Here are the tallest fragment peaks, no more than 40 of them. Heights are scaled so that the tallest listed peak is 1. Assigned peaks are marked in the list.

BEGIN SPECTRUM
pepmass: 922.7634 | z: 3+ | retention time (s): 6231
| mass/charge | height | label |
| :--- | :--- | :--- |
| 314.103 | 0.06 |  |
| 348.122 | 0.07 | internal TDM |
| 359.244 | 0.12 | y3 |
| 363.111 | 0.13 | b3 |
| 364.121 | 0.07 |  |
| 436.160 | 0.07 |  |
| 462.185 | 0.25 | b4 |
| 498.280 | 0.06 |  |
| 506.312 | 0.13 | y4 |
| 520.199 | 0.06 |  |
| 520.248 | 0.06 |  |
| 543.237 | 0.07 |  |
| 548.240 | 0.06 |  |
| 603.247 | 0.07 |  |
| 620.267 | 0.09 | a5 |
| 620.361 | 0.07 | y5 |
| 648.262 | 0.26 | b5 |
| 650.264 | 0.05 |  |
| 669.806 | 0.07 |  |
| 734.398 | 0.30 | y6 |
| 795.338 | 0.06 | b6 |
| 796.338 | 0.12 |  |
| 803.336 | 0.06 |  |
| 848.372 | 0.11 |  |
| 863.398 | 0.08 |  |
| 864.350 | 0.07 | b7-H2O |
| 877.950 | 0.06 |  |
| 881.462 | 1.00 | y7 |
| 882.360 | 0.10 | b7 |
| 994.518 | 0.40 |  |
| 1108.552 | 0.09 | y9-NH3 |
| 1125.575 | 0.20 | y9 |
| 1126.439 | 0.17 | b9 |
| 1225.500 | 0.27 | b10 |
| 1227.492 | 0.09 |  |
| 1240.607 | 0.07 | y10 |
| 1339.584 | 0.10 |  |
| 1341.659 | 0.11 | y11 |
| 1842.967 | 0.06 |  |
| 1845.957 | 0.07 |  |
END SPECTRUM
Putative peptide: C(pam)GMVWFSEDVLSTDMIFNNFLAR 99%
Calculated mass: 2765.2652 Da | Precursor mass error: +1.2 ppm | Intensity explained: 66% | Protein: Cytoplasmic dynein 1 heavy chain 1 (DYNC1H1, Q14204) | Location: 2359-2381 | Species: Homo sapiens | Neutral mass: 2765.268 Da

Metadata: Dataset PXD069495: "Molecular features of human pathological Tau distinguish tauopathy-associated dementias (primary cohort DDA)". Species: Homo sapiens. Sample details: material: cerebral cortex; clinical group: Alzheimer disease; extract: sarkosyl-insoluble fraction. Proteins were digested with trypsin. Spectra from timsTOF Pro.